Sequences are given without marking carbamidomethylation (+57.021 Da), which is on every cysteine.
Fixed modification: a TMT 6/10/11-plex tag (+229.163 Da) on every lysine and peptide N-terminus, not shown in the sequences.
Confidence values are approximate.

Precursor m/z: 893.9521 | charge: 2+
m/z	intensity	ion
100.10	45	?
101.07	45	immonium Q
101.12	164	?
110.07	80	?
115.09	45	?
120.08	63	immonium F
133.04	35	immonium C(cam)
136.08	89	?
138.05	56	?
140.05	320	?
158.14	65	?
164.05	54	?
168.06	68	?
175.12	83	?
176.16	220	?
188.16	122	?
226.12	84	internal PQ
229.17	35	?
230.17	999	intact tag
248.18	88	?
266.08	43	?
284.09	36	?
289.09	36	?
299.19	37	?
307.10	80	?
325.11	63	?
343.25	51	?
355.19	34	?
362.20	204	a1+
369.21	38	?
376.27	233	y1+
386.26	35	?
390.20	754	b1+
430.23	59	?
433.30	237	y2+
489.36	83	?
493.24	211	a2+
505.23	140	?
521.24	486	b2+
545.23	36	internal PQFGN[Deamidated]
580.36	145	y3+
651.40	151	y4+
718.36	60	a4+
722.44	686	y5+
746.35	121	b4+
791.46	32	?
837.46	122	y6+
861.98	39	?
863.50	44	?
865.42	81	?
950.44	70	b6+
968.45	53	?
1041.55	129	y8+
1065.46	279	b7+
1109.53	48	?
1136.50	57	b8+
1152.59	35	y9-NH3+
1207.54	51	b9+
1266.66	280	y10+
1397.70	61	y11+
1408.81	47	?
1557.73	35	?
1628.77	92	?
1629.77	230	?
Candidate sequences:
  CMPQFGN[Deamidated]AAFGK 0.99
Modifications: deamidation on N7
Calculated mass: 1785.8948 Da
Bond coverage: 9 of 11
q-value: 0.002
Species: Nematostella vectensis
Measured neutral mass: 1785.890 Da
Residues the ladder does not order: P3-Q4, F5-G6

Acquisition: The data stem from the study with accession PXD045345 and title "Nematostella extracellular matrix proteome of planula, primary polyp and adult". Biological source: Nematostella vectensis. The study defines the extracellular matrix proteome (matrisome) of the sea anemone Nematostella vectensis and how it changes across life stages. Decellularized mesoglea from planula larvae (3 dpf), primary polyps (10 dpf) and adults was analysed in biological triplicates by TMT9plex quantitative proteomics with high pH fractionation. Conditions of this sample: material: decellularized mesoglea (extracellular matrix). Proteins were digested with trypsin. MS/MS acquired on Q Exactive.